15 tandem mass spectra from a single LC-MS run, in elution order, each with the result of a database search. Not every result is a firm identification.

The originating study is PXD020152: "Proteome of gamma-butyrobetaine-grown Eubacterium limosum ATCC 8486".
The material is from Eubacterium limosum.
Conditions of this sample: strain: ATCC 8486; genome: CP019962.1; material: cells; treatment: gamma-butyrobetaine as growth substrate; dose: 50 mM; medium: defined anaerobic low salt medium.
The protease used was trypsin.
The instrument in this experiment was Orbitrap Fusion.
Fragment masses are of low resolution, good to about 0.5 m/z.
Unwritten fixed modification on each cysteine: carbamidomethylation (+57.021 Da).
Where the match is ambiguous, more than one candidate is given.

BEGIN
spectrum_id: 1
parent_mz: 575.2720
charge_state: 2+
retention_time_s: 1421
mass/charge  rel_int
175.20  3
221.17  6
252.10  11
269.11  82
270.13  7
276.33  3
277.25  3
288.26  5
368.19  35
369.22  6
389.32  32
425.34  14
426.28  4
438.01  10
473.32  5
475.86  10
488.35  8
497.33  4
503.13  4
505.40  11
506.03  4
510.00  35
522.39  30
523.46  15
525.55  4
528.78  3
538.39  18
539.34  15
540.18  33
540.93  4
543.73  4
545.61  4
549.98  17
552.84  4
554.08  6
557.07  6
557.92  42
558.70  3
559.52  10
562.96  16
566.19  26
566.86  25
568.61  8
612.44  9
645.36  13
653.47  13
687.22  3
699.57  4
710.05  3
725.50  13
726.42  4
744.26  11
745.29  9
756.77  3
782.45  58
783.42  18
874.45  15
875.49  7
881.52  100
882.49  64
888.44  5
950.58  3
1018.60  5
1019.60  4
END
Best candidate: MHVEDIYSR
Conf.: confident
Modifications: none | Monoisotopic mass: 1148.5284 Da | Precursor mass error: +0.9 ppm | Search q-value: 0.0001
Annotation: y1 175.20, y3 425.34, y4 538.39, y5 653.47, y6 782.45, y7 881.52, y8 1018.60, y8++ 510.00, b2 269.11, b3 368.19, b4 497.33, b5 612.44, b6 725.50, b7 888.44, precursor-H2O++ 566.19, b3 M+1 369.22, y3 M+1 426.28, b6 M+1 726.42, y6 M+1 783.42, y7 M+1 882.49

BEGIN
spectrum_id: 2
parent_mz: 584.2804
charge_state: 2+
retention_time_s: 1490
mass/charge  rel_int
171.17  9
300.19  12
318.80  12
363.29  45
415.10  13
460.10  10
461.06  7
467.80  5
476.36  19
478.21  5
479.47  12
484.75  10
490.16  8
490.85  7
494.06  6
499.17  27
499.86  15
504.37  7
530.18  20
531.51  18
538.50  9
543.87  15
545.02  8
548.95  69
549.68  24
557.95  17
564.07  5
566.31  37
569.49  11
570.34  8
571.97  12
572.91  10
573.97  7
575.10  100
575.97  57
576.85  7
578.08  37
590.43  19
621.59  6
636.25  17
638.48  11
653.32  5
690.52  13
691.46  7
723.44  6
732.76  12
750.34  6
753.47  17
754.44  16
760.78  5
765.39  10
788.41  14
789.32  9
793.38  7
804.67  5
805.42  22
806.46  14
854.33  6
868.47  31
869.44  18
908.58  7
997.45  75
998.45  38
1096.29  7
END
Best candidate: GIEDYNISEK
Conf.: confident
Modifications: none | Monoisotopic mass: 1166.5455 Da | Precursor mass error: +0.6 ppm | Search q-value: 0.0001
Annotation: y3 363.29, y4 476.36, y5 590.43, y6 753.47, y7 868.47, y8 997.45, b2 171.17, b3 300.19, b4 415.10, b7 805.42, b7-NH3 788.41, precursor-H2O++ 575.10, b7-NH3 M+1 789.32, b7 M+1 806.46, y7 M+1 869.44, y8 M+1 998.45

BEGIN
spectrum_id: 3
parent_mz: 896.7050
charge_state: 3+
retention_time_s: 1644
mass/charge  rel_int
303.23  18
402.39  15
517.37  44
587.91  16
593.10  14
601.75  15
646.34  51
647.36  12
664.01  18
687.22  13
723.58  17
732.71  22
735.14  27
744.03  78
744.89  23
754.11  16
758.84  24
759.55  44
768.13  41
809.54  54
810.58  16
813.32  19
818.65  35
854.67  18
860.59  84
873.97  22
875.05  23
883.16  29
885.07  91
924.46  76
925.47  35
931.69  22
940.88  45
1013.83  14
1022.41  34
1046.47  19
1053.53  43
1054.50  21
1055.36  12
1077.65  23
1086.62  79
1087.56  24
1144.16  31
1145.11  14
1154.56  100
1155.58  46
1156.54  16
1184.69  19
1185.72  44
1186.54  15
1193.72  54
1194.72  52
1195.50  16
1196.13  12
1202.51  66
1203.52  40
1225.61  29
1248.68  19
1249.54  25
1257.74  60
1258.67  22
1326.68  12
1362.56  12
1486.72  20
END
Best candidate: NWEEKDEDGVCTATEDYEDVQR
Conf.: confident
Modifications: only the fixed ones | Monoisotopic mass: 2687.0929 Da | Precursor mass error: +0.1 ppm | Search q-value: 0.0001
Annotation: y2 303.23, y3 402.39, y4 517.37, y5 646.34, y7 924.46, y8 1053.53, y9 1154.56, y10 1225.61, y11 1326.68, y11++ 664.01, y12 1486.72, y12++ 744.03, b5 687.22, b8 1046.47, b10 1202.51, b10++ 601.75, b11 1362.56, b12++ 732.71, b13++ 768.13, b14++ 818.65, b15++ 883.16, b18++ 1086.62, b19++ 1144.16, b20++ 1193.72, b21++ 1257.74, b12-H2O++ 723.58, b13-H2O++ 758.84, b15-H2O++ 873.97, b18-H2O++ 1077.65, b20-H2O++ 1184.69, b21-H2O++ 1248.68, y6 or b14-H2O++ 809.54, y5 M+1 647.36, y7 M+1 925.47, y8 M+1 1054.50, y9 M+1 1155.58, b10 M+1 1203.52

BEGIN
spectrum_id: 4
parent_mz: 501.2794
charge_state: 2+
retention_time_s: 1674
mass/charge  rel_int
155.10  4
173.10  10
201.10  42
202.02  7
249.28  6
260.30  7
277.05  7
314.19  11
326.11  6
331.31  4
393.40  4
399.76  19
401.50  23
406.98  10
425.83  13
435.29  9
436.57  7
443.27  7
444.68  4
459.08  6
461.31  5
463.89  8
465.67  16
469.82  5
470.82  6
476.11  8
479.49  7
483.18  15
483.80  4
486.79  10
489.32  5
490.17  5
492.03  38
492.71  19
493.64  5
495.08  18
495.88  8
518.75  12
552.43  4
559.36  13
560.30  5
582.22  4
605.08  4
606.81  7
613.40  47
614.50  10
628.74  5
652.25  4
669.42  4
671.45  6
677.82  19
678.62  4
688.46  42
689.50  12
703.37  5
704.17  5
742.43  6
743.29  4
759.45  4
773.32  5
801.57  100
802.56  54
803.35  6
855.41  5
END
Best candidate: AELEDLALK
Conf.: confident
Modifications: none | Monoisotopic mass: 1000.5441 Da | Precursor mass error: +0.2 ppm | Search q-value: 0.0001
Annotation: y2 260.30, y3 331.31, y5 559.36, y6 688.46, y7 801.57, y7++ 401.50, b2 201.10, b3 314.19, b4 443.27, b7 742.43, b8 855.41, a2 173.10, precursor-H2O++ 492.03, y5 M+1 560.30, y6 M+1 689.50, y7 M+1 802.56

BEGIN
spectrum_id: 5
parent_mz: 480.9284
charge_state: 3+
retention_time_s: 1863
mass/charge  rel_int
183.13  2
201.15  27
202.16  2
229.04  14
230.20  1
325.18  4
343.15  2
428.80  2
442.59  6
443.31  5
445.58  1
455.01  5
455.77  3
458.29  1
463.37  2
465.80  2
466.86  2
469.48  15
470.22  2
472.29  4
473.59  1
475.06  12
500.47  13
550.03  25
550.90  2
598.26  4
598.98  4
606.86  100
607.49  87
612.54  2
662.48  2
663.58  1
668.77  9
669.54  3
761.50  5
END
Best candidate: DLNVDLLSLSSHK
Conf.: probable
Modifications: none | Monoisotopic mass: 1439.7620 Da | Precursor mass error: +0.9 ppm | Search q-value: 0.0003
Annotation: y9++ 500.47, y10++ 550.03, y11++ 606.86, b2 229.04, b3 343.15, b3-H2O 325.18, a2 201.15, precursor-H2O+++ 475.06

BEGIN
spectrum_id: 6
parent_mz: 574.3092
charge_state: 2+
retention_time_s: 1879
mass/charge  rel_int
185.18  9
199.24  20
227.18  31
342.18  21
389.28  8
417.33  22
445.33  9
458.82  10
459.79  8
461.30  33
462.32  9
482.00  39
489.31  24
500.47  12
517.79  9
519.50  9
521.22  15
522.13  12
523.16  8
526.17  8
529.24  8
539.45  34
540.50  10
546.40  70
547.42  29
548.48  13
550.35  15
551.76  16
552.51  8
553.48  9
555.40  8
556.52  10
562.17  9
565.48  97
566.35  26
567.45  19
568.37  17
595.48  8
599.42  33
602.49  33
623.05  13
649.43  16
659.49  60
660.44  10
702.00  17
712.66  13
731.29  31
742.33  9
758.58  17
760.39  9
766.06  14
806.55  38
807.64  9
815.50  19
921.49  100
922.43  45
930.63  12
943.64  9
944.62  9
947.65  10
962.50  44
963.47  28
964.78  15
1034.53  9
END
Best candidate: LLDFLENQR
Conf.: confident
Modifications: none | Monoisotopic mass: 1146.6033 Da | Precursor mass error: +0.5 ppm | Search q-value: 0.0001
Annotation: y3 417.33, y4 546.40, y5 659.49, y6 806.55, y7 921.49, y7++ 461.30, y8 1034.53, y8++ 517.79, b2 227.18, b3 342.18, b4 489.31, b5 602.49, b6 731.29, y4-NH3 529.24, a2 199.24, precursor-H2O++ 565.48, y4 M+1 547.42, y5 M+1 660.44, y6 M+1 807.64, y7 M+1 922.43

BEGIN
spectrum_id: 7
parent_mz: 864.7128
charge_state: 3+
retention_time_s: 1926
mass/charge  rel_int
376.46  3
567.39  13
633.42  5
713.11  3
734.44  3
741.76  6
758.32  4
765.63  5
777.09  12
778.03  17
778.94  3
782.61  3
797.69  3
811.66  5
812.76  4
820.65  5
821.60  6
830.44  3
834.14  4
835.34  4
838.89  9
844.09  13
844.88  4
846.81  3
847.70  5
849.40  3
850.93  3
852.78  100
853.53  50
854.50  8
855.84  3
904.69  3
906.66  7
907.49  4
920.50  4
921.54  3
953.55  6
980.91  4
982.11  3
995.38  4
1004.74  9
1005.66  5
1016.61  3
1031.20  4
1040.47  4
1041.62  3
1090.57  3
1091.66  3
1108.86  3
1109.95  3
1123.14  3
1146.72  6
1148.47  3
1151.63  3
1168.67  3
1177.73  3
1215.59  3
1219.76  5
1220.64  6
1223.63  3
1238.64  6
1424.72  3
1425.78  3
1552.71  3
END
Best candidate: MMIANATGCSSIWGASTPSTPYCK as its M+1 isotope
Conf.: likely
Annotation: y4 567.39, y7 852.78, y8 953.55, y9 1040.47, y11 1168.67, y13++ 734.44, y14++ 778.03, y15++ 821.60, y21++ 1108.86, b3 376.46, y11-NH3 1151.63, y9 M+1 1041.62

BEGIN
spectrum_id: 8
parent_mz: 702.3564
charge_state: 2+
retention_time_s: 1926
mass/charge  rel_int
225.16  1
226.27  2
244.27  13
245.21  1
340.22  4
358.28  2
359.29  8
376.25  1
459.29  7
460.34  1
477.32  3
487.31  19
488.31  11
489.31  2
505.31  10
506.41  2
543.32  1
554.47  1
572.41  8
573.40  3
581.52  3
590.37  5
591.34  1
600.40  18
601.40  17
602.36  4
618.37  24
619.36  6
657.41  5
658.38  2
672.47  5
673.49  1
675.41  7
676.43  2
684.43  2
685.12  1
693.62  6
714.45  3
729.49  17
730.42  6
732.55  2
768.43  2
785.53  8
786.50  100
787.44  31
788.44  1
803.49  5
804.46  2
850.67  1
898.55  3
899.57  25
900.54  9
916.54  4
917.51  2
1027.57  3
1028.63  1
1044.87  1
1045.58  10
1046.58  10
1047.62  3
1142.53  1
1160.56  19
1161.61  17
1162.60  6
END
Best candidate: ELDFIGGALEDPK
Conf.: confident
Modifications: none | Monoisotopic mass: 1402.6980 Da | Precursor mass error: +0.2 ppm | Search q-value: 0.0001
Annotation: y2 244.27, y3 359.29, y4 488.31, y5 601.40, y6 672.47, y7 729.49, y8 786.50, y9 899.57, y10 1046.58, y11 1161.61, y11++ 581.52, b3 358.28, b4 505.31, b5 618.37, b6 675.41, b8 803.49, b9 916.54, b10 1045.58, b11 1160.56, y11-H2O++ 572.41, b3-H2O 340.22, b4-H2O 487.31, b5-H2O 600.40, b6-H2O 657.41, b7-H2O 714.45, b8-H2O 785.53, b9-H2O 898.55, b10-H2O 1027.57, a4 477.32, a5 590.37, precursor-H2O++ 693.62, y4 M+1 489.31, b4 M+1 506.41, y5 M+1 602.36, b5 M+1 619.36, b6-H2O M+1 658.38, y6 M+1 673.49, b6 M+1 676.43, y7 M+1 730.42, y8 M+1 787.44, b8 M+1 804.46, y9 M+1 900.54, b9 M+1 917.51, y10 M+1 1047.62, y11 M+1 1162.60

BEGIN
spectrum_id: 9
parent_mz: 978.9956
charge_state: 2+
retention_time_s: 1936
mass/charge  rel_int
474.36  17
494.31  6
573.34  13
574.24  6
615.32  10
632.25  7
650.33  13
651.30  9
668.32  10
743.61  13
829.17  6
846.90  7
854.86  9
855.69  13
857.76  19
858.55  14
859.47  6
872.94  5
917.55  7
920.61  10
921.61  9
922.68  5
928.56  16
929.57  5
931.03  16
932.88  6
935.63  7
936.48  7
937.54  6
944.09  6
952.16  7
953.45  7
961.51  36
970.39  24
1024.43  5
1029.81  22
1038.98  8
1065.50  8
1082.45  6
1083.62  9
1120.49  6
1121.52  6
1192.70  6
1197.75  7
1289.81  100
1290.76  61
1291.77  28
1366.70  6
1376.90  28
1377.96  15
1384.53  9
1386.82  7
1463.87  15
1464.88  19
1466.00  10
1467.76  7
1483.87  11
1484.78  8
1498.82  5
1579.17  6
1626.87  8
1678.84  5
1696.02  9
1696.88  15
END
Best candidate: TFNMSSPYTANGIVIVSR
Conf.: confident
Modifications: none | Monoisotopic mass: 1955.9775 Da | Precursor mass error: -0.4 ppm | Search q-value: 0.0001
Annotation: y4 474.36, y5 573.34, y7 743.61, y8 857.76, y10 1029.81, y11 1192.70, y12 1289.81, y13 1376.90, y14 1463.87, b4 494.31, b6 668.32, b13 1384.53, b14 1483.87, b16 1696.02, b6-H2O 650.33, b10-H2O 1082.45, b10-NH3 1083.62, b11-NH3 1197.75, b13-H2O 1366.70, b16-NH3 1678.84, b8 or y9 928.56, precursor-H2O++ 970.39, y5 M+1 574.24, y12 M+1 1290.76, y13 M+1 1377.96, b14 M+1 1484.78

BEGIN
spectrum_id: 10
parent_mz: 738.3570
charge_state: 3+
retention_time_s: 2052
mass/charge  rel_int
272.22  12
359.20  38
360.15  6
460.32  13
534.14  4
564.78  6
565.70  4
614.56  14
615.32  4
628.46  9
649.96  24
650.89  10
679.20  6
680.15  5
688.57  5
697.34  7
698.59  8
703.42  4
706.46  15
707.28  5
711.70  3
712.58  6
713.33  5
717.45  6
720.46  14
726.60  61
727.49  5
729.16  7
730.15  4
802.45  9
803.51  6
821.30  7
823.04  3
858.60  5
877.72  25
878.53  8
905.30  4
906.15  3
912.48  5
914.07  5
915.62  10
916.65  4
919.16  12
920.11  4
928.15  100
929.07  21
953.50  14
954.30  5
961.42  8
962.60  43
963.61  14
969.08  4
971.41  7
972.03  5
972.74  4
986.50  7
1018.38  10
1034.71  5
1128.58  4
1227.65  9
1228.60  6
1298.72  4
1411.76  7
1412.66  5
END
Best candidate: QM(+15.99)FGAEGYEVVAINDLTSPR
Conf.: confident
Modifications: oxidation on M2 | Monoisotopic mass: 2212.0470 Da | Precursor mass error: +1.0 ppm | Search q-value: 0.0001
Annotation: y2 272.22, y3 359.20, y4 460.32, y7 802.45, y8 915.62, y9 986.50, b10 1128.58, b10++ 564.78, b11 1227.65, b11++ 614.56, b12 1298.72, b12++ 649.96, b13 1411.76, b13++ 706.46, b16++ 877.72, b17++ 928.15, b18++ 971.41, b13-H2O++ 697.34, b17-H2O++ 919.16, b18-H2O++ 962.60, y3 M+1 360.15, y7 M+1 803.51, y8 M+1 916.65, b11 M+1 1228.60, b13 M+1 1412.66

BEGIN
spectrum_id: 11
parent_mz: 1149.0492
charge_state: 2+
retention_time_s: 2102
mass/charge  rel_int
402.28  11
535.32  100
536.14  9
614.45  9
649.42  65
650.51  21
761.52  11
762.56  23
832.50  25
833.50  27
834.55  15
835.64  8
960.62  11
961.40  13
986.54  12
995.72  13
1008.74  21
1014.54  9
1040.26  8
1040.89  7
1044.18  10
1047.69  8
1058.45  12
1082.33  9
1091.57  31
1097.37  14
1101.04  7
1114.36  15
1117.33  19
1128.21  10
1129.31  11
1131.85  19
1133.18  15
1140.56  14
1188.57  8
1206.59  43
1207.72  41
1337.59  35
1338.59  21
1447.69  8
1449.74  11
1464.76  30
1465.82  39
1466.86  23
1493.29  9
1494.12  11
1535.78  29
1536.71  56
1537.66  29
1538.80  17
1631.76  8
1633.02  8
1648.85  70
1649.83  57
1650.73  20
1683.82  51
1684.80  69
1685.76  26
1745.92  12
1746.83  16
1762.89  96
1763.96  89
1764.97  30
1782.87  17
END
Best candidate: ICQLVFAQMDEEALNPYAGK
Conf.: confident
Modifications: only the fixed ones | Monoisotopic mass: 2296.0868 Da | Precursor mass error: -1.3 ppm | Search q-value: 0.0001
Annotation: y5 535.32, y6 649.42, y7 762.56, y8 833.50, y11 1206.59, y12 1337.59, y13 1465.82, y14 1536.71, y15 1683.82, y16 1782.87, b3 402.28, b5 614.45, b6 761.52, b7 832.50, b8 960.62, b12 1464.76, b13 1535.78, b14 1648.85, b15 1762.89, b14-NH3 1631.76, b15-NH3 1745.92, y10 or b9 1091.57, b12-NH3 or y13-H2O 1447.69, y5 M+1 536.14, y6 M+1 650.51, y8 M+1 834.55, y11 M+1 1207.72, y12 M+1 1338.59, y13 M+1 1466.86, y14 M+1 1537.66, b14 M+1 1649.83, b15-NH3 M+1 1746.83, b15 M+1 1763.96

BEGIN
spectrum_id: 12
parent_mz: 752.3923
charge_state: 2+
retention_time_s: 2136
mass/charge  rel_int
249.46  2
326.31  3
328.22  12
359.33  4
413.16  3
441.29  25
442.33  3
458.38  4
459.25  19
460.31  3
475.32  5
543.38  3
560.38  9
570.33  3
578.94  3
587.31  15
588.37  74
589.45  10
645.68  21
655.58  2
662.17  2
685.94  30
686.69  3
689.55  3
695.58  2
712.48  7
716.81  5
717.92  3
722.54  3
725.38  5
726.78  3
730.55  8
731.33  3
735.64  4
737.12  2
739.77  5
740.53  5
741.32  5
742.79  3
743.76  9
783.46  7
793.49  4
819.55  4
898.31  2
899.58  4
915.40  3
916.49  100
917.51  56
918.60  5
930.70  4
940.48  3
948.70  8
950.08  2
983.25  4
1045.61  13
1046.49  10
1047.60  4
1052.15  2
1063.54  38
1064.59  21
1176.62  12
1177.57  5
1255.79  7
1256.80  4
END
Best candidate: DVILFPTMKPLDD
Conf.: confident
Modifications: none | Monoisotopic mass: 1502.7691 Da | Precursor mass error: +0.7 ppm | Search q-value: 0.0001
Annotation: y4 459.25, y5 587.31, y7 819.55, y8 916.49, y9 1063.54, y10 1176.62, y11++ 645.68, b3 328.22, b4 441.29, b5 588.37, b9 1045.61, b11 1255.79, a5 560.38, b12++ or y12-H2O++ 685.94, b4 M+1 442.33, y4 M+1 460.31, b5 M+1 589.45, y9 M+1 1064.59, y10 M+1 1177.57, b11 M+1 1256.80

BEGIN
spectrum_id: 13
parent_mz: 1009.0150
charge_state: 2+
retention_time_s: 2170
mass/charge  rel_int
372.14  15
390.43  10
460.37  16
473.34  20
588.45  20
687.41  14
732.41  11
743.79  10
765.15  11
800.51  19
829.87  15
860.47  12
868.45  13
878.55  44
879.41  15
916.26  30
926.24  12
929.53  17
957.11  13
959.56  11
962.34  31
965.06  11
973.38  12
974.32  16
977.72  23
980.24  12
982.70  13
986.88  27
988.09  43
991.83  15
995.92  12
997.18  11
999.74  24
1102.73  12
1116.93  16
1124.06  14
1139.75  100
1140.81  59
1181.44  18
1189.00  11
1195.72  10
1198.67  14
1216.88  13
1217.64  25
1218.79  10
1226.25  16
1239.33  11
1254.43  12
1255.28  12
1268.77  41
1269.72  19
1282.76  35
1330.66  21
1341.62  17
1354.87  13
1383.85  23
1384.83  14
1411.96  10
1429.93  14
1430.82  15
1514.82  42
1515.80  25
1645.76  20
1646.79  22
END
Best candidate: FIEIMDEPLEIVDTPGAK
Conf.: confident
Modifications: none | Monoisotopic mass: 2016.0125 Da | Precursor mass error: +1.4 ppm | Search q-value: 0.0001
Annotation: y5 473.34, y6 588.45, y7 687.41, y8 800.51, y9 929.53, y11 1139.75, y12 1268.77, y13 1383.85, y14 1514.82, b7 878.55, b10 1217.64, b11 1330.66, b12 1429.93, b14 1645.76, b7-H2O 860.47, b7 M+1 879.41, y11 M+1 1140.81, b10 M+1 1218.79, y12 M+1 1269.72, y13 M+1 1384.83, b12 M+1 1430.82, y14 M+1 1515.80, b14 M+1 1646.79

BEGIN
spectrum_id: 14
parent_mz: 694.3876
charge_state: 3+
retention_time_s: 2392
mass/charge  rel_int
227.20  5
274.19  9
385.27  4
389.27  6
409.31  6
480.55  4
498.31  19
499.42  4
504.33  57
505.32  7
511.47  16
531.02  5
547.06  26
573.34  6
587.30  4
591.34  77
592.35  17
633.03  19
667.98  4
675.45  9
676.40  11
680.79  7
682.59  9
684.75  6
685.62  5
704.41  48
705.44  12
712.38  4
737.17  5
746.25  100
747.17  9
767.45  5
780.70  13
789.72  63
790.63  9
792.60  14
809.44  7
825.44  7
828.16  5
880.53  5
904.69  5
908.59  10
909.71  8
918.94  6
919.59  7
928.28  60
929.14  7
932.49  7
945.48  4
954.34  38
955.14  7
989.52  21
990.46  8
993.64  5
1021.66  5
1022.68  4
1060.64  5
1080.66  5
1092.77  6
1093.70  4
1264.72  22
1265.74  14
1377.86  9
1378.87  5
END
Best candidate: IISLAPDVVLAGDLISDDVR
Conf.: confident
Modifications: none | Monoisotopic mass: 2080.1416 Da | Precursor mass error: -0.3 ppm | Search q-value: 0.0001
Annotation: y2 274.19, y3 389.27, y4 504.33, y5 591.34, y6 704.41, y8 932.49, y9 989.52, y10 1060.64, y10++ 531.02, y11++ 587.30, y15++ 792.60, y16++ 828.16, y18++ 928.28, b2 227.20, b5 498.31, b8 809.44, b9 908.59, b10 1021.66, b10++ 511.47, b11 1092.77, b11++ 547.06, b13 1264.72, b13++ 633.03, b14 1377.86, b15++ 746.25, b16++ 789.72, b18++ 904.69, b19++ 954.34, y5-H2O 573.34, b15-H2O++ 737.17, b16-H2O++ 780.70, b5 M+1 499.42, y4 M+1 505.32, y5 M+1 592.35, y6 M+1 705.44, y9 M+1 990.46, b10 M+1 1022.68, b11 M+1 1093.70, b13 M+1 1265.74, b14 M+1 1378.87

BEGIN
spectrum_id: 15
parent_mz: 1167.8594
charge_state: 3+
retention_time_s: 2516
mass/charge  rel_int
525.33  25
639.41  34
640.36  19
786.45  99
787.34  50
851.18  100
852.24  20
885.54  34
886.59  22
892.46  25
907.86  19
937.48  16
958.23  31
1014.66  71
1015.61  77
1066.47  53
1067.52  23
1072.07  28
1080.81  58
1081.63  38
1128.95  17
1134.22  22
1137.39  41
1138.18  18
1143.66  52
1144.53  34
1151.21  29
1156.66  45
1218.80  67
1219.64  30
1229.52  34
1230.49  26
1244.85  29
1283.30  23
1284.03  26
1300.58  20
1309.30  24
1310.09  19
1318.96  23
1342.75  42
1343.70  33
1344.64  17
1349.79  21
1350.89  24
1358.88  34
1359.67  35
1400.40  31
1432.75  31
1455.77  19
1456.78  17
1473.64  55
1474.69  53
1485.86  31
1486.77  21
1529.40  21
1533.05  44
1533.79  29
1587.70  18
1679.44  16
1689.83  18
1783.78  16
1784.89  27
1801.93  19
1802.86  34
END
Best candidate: DTGATGAEYAEYLMNTLSQDNLEEVFNSYQK
Conf.: confident
Modifications: none | Monoisotopic mass: 3500.5566 Da | Precursor mass error: -0.1 ppm | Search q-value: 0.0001
Annotation: y4 525.33, y5 639.41, y6 786.45, y7 885.54, y8 1014.66, y9 1143.66, y12 1485.86, y14++ 851.18, y15++ 907.86, y16++ 958.23, y18++ 1080.81, y19++ 1137.39, y20++ 1218.80, y21++ 1283.30, y22++ 1318.96, y23++ 1400.40, b10 937.48, b11 1066.47, b12 1229.52, b13 1342.75, b14 1473.64, b15 1587.70, b17 1801.93, b23++ 1244.85, b24++ 1309.30, b25++ 1358.88, b28++ 1533.05, b17-NH3 1784.89, b17-H2O++ 892.46, b25-H2O++ 1349.79, b14-H2O or y24-H2O++ 1455.77, y5 M+1 640.36, y6 M+1 787.34, y7 M+1 886.59, b11 M+1 1067.52, y9 M+1 1144.53, b12 M+1 1230.49, b13 M+1 1343.70, b14 M+1 1474.69, y12 M+1 1486.77